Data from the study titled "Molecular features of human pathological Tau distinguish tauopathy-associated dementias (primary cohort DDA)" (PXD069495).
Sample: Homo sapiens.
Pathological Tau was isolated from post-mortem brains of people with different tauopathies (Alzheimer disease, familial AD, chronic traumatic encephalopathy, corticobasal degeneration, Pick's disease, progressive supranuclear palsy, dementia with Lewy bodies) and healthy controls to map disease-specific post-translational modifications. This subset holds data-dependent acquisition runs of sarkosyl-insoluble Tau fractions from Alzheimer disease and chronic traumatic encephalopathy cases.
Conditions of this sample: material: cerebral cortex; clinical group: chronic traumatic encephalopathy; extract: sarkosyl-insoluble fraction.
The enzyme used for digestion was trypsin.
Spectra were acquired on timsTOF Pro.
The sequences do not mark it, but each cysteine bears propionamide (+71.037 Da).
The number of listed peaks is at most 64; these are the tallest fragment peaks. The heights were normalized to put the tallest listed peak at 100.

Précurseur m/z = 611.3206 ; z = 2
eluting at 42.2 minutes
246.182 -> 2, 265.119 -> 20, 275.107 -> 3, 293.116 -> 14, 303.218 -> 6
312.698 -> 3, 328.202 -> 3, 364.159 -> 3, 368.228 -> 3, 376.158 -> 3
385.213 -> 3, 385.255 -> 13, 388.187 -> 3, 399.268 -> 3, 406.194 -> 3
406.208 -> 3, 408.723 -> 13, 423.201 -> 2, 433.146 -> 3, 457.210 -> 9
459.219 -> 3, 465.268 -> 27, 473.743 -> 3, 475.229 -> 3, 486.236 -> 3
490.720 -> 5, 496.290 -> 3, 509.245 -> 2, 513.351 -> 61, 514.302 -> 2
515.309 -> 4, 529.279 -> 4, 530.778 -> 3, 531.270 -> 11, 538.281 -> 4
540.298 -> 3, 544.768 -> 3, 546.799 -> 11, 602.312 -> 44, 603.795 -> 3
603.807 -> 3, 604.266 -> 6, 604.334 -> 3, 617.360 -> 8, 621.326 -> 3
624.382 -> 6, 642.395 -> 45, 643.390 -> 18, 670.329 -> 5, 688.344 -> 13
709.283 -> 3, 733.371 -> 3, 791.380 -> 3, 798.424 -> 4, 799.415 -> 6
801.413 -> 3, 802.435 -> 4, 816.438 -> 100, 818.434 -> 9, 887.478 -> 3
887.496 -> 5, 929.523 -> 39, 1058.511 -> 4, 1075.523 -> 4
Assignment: EYLCEPLRK
Posterior probability: 99%
Formula: C54H88N14O16S | Calculated mass: 1220.6223 Da | Error: +3.5 ppm | Matched intensity: 70% | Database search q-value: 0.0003 | Precursor neutral mass: 1220.627 Da
What each peak is: {"a(2)+": 265.119, "b(2)-H2O+": 275.107, "b(2)+": 293.116, "y(2)+": 303.218, "y(5)-H2O++": 312.698, "b(3)-H2O+": 388.187, "y(3)-NH3+": 399.268, "b(3)+": 406.194, "y(6)++": 408.723, "y(7)++": 465.268, "int EPLR": 496.290, "y(4)+": 513.351, "y(8)-NH3++": 538.281, "y(8)++": 546.799, "p-H2O++": 602.312, "y(5)-H2O+": 624.382, "y(5)+": 642.395, "b(5)+": 709.283, "y(6)-H2O+": 798.424, "y(6)-NH3+": 799.415, "y(6)+": 816.438, "y(7)+": 929.523, "b(8)-NH3+": 1058.511, "b(8)+": 1075.523}